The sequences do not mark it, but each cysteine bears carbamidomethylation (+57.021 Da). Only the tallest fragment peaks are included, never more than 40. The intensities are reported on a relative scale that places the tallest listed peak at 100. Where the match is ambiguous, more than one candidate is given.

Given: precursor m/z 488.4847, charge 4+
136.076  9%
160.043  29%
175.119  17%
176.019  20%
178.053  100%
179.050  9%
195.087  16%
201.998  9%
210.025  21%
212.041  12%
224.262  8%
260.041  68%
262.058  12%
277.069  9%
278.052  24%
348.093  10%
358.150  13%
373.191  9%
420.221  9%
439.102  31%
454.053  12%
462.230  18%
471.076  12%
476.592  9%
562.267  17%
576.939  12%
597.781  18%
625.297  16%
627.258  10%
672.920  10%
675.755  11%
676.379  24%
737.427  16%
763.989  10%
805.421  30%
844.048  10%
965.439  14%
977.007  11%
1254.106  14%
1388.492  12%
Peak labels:
y6	805.421
y5	676.379
y10++	597.781
YLNA internal	462.230
y9++	562.267
y1	175.119
b2	195.087
b3	358.150
Y immonium	136.076
ID: GHYLNATAGTCEEMIKR
Match confidence: toss-up, 50%
Alternatives: GHYLNATAGTCEEMLKR (toss-up, 50%)

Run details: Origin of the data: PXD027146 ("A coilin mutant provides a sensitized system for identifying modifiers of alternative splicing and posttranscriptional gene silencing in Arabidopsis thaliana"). The sample is from Arabidopsis thaliana. Sample conditions: strain: Col-0; material: seedlings; time: 2 weeks old. Proteins were proteolysed with trypsin. Fragmentation: HCD; instrument: Q Exactive.